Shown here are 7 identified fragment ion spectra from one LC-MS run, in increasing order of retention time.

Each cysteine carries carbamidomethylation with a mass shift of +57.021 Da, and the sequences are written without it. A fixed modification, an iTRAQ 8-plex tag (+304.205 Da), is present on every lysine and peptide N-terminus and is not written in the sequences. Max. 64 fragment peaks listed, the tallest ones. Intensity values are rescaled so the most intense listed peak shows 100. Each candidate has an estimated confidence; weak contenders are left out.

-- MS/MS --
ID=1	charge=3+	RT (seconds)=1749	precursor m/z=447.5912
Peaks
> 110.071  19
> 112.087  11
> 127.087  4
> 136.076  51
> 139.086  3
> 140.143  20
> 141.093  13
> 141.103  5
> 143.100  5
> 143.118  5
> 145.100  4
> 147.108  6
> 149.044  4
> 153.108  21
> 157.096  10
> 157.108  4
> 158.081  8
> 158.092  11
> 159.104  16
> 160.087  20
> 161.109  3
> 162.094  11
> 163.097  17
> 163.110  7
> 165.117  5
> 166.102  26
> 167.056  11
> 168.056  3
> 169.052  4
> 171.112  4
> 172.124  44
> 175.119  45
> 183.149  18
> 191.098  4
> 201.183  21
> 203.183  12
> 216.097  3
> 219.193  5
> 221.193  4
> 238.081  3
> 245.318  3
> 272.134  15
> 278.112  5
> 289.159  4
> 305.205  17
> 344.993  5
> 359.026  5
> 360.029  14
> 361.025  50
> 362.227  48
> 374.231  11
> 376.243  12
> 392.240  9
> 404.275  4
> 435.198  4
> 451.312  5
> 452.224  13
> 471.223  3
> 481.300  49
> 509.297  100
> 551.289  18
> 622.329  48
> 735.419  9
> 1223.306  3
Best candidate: GFPIAVYNR
How sure: 99%
Elemental formula: C56[13C]7H97N16[15N]O15; Monoisotopic mass: 1339.7555 Da; Explained intensity: 47%; Order not shown by the fragments: none
Assigned peaks:
175.119	y1
289.159	y2
452.224	y3
551.289	y4
622.329	y5
735.419	y6
362.227	b1
509.297	b2
157.108	y1-18
158.092	y1-17
272.134	y2-17
435.198	y3-17
481.300	a2
143.118	int AV-28
171.112	int AV
278.112	int YN
112.087	Imm-R-17
136.076	Imm-Y

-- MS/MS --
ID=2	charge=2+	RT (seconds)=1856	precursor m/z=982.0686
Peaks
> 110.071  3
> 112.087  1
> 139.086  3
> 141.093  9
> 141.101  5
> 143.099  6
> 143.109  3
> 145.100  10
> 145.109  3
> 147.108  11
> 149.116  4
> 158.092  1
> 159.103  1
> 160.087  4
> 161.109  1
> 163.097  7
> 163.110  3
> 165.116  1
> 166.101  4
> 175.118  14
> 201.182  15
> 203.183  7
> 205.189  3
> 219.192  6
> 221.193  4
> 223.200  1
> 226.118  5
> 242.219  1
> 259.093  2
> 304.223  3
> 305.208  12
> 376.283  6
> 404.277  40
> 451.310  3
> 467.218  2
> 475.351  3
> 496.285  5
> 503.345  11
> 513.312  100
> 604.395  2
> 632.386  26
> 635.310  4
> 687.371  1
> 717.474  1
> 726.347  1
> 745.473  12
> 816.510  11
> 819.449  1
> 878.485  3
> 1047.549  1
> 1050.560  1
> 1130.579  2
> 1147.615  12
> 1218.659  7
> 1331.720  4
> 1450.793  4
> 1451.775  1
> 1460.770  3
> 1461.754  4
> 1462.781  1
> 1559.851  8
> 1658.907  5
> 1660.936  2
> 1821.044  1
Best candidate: VLIDADLIEEFLLR
How sure: 85%
Competing matches: another sequence or form, 15%
Elemental formula: C84[13C]7H151N20[15N]O26; Monoisotopic mass: 1962.1344 Da; Explained intensity: 29%; Order not shown by the fragments: L2-D4, D6-L13
Assigned peaks:
175.118	y1
1147.615	y9
1218.659	y10
1559.851	y13
404.277	b1
745.473	b4
816.510	b5
158.092	y1-17
1130.579	y9-17
376.283	a1
717.474	a4
112.087	Imm-R-17
305.208	whole tag

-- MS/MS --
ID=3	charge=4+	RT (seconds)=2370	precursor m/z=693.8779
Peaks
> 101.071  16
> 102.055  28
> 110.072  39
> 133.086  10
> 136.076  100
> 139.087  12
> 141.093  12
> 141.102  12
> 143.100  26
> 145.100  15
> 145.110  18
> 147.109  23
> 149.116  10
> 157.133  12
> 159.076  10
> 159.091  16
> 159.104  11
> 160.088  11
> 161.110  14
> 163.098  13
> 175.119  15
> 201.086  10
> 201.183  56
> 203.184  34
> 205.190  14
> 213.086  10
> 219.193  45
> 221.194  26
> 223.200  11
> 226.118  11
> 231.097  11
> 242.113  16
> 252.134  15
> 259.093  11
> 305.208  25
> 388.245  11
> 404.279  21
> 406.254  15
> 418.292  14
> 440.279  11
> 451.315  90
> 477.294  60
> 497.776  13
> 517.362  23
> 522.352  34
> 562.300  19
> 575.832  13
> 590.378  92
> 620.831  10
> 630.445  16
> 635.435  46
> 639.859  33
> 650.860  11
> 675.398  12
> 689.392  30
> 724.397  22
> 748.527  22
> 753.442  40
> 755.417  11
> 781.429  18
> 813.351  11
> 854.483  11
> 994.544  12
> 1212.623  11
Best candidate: TAIYTGTEAIFDDGAGHILAK
How sure: 99%
Elemental formula: C111[13C]14H198N30[15N]2O38; Monoisotopic mass: 2771.4955 Da; Explained intensity: 48%; Order not shown by the fragments: G6-A9, D12-H17
Assigned peaks:
451.315	y1
522.352	y2
635.435	y3
748.527	y4
650.860	y10^2+
724.397	y11^2+
406.254	b1
477.294	b2
590.378	b3
753.442	b4
854.483	b5
1212.623	b9
994.544	b7-18
159.076	int TG
201.086	int EA
213.086	int TE-18
231.097	int TE
102.055	Imm-E
110.072	Imm-H
136.076	Imm-Y
305.208	whole tag

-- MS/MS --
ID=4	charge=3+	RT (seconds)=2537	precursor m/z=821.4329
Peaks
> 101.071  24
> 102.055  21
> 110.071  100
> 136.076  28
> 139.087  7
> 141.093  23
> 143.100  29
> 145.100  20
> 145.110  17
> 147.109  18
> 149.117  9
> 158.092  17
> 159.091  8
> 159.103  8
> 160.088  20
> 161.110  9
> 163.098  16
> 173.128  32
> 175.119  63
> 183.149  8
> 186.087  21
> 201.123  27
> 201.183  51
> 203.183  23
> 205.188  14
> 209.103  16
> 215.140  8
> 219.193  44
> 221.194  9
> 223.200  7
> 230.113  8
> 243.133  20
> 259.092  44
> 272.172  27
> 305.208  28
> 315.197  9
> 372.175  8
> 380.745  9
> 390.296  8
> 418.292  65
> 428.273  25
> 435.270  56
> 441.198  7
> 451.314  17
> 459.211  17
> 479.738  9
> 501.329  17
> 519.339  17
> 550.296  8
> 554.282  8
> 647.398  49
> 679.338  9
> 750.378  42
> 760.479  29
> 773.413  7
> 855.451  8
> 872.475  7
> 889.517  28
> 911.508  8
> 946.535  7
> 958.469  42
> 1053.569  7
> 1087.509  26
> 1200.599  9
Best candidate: LTQLEGQSTLEHAAEDIFR
How sure: 99%
Elemental formula: C100[13C]7H172N29[15N]O36; Monoisotopic mass: 2461.2756 Da; Explained intensity: 54%; Order not shown by the fragments: Q7-T9, H12-A13, I17-F18
Assigned peaks:
175.119	y1
435.270	y3
550.296	y4
679.338	y5
750.378	y6
958.469	y8
479.738	y8^2+
1087.509	y9
1200.599	y10
418.292	b1
519.339	b2
647.398	b3
760.479	b4
889.517	b5
946.535	b6
158.092	y1-17
501.329	b2-18
390.296	a1
186.087	int GQ
209.103	int HA
215.140	int TL
230.113	int TQ
243.133	int LE
101.071	Imm-Q
102.055	Imm-E
110.071	Imm-H
305.208	whole tag

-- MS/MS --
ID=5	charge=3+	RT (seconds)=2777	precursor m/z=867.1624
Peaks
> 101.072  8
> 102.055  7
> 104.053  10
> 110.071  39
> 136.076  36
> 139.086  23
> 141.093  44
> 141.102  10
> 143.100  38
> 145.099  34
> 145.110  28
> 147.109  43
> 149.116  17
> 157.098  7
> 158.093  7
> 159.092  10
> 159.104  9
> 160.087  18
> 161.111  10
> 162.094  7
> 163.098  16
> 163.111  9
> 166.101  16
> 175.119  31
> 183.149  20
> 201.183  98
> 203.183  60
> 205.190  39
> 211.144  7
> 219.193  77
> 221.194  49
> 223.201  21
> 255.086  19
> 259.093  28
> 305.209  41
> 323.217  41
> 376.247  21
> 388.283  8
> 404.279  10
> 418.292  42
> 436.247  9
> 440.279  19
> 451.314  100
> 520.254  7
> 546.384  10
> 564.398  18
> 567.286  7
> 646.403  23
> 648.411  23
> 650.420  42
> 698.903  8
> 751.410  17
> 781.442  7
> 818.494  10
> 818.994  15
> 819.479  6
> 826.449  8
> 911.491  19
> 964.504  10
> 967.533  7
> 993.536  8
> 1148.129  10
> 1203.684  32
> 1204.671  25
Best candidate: MNSIVDKPIIEALYAASR
How sure: 90%
Elemental formula: C102[13C]14H195N29[15N]2O33S; Monoisotopic mass: 2598.4665 Da; Explained intensity: 15%; Order not shown by the fragments: N2-D6, P8-I9, I10-E11, A12-L13, Y14-S17
Assigned peaks:
175.119	y1
567.286	y5
751.410	y7
993.536	y9
1203.684	y11
818.494	y12^2+
436.247	b1
964.504	b6
698.903	b7^2+
158.093	y1-17
1204.671	b17-17^2+
102.055	Imm-E
104.053	Imm-M
136.076	Imm-Y
818.994	y12^2+ iso1

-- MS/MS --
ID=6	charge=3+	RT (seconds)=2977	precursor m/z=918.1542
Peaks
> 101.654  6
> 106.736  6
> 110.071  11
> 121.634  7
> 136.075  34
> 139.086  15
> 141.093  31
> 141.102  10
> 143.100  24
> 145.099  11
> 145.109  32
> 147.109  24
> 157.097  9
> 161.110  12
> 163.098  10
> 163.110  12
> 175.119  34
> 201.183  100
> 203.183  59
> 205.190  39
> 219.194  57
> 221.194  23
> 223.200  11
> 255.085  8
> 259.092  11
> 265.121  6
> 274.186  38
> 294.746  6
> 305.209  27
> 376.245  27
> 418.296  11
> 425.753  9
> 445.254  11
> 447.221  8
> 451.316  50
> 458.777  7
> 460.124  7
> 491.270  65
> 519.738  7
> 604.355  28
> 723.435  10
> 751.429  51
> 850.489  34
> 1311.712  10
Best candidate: ADLFVIAYEDEFKAEEVR
How sure: 90%
Elemental formula: C112[13C]14H194N28[15N]2O38; Monoisotopic mass: 2751.4581 Da; Explained intensity: 35%; Order not shown by the fragments: I6-D10, E11-E16
Assigned peaks:
175.119	y1
274.186	y2
1311.712	y8
376.245	b1
491.270	b2
604.355	b3
751.429	b4
850.489	b5
136.075	Imm-Y
305.209	whole tag

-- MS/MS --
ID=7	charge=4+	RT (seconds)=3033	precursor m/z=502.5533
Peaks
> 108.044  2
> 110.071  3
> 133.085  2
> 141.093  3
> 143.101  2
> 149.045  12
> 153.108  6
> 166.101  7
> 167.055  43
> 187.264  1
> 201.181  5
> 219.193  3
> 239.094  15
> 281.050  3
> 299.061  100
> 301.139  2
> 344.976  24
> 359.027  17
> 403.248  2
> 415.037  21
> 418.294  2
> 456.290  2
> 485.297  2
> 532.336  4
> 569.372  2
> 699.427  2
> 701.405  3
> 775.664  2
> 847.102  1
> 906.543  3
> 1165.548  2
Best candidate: INIDDLITHVLPLAR
How sure: 90%
Elemental formula: C84[13C]7H155N24[15N]O25; Monoisotopic mass: 2006.1831 Da; Explained intensity: 5%; Order not shown by the fragments: I3-I7, T8-V10, P12-R15
Assigned peaks:
456.290	y4
569.372	y5
906.543	y8
418.294	b1
532.336	b2
110.071	Imm-H

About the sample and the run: Origin (species): Microcystis aeruginosa. Recorded for this sample: strain: FACHB-905; material: cells; medium: BG-11 with varied phosphorus; time: 7 days; mixed conditions: phosphorus 5.4 mg/L (2 replicates), 0.054 mg/L (3 replicates), 0 mg/L (3 replicates); fraction: SCX fraction 10. For digestion, trypsin was used. Fragment spectra were generated by HCD and measured on Q Exactive HF.